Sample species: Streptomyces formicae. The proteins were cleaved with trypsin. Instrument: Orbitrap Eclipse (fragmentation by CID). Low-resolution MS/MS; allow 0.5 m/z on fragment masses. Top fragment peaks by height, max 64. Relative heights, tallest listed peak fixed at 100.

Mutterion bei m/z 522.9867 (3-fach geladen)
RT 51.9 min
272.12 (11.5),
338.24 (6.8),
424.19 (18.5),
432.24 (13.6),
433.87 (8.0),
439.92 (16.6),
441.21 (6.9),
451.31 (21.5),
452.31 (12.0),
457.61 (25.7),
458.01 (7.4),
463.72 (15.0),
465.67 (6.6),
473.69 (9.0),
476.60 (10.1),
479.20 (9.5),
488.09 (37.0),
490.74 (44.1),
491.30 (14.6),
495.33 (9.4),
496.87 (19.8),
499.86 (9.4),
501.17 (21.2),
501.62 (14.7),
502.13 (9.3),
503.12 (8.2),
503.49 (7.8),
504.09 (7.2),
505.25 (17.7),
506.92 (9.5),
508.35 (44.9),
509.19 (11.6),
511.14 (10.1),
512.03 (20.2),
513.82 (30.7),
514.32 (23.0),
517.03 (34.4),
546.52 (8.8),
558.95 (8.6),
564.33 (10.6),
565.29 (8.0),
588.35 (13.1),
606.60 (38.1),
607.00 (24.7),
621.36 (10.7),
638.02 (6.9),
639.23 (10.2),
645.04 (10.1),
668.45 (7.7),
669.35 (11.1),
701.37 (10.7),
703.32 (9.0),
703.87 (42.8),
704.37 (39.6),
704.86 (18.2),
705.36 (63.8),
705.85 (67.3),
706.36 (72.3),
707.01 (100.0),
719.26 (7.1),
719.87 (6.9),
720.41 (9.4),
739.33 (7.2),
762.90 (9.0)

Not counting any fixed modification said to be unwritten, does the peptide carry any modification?
Yes. To report: a TMTpro tag on the N-terminus and a TMTpro tag on K9.

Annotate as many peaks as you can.
451.31 [y1+ +K[TMTpro]] | 508.35 [y2+ +G] | 621.36 [y3+ +L] | 720.41 [y4+ +V] | 424.19 [b5++] | 473.69 [b6++ +V] | 558.95 [b8++ +LG] | 517.03 [precursor-H2O+++] | 509.19 [y2+ iso1]

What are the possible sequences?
{"[TMTpro]-GRAEEVLGK[TMTpro]": "95%"}